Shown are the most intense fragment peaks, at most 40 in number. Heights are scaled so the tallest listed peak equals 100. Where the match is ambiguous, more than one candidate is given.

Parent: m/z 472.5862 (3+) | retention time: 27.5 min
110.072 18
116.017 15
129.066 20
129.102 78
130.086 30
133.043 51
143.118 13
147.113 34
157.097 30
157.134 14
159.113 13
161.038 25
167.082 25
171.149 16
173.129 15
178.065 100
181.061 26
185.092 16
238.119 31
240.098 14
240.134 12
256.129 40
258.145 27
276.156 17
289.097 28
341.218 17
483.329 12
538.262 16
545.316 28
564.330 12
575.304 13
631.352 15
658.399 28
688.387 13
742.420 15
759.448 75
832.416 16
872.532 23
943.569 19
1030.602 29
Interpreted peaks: 147.113 y1 +K, 545.316 y4 +NRQ, 658.399 y5 +L, 759.448 y6 +T, 872.532 y7 +I, 943.569 y8 +A, 1030.602 y9 +S, 564.330 y10++ +P, 289.097 b2 +C[Carbamidomethyl]Q, 129.102 y1-H2O, 130.086 y1-NH3, 258.145 y2-NH3, 742.420 y6-NH3, 133.043 a1, 238.119 int PSA-H2O, 256.129 int PSA
Top hit: C[Carbamidomethyl]QPSAITLNRQK
Assignment confidence: 0.99
Alternatives: -
Modifications: carbamidomethylation on C1
Calculated mass: 1414.7351 Da
Source protein: Nuclear protein localization protein 4 homolog (Nploc4, P60670)
Protein positions: 208-219
Observed mass: 1414.737 Da
Residues the ladder does not order: C1-Q2, N9-Q11

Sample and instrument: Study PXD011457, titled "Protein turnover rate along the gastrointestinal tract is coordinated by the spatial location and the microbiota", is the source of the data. The sample was taken from Mus musculus. The study measures protein turnover and expression of intestinal epithelial cell proteins in mice by in vivo stable isotope labelling over time. Five intestinal segments are compared, and germ-free mice are compared with conventionally raised mice. The sample: fraction: SAX fraction pH 11. Cleavage enzyme: trypsin. Peptides were fragmented with HCD.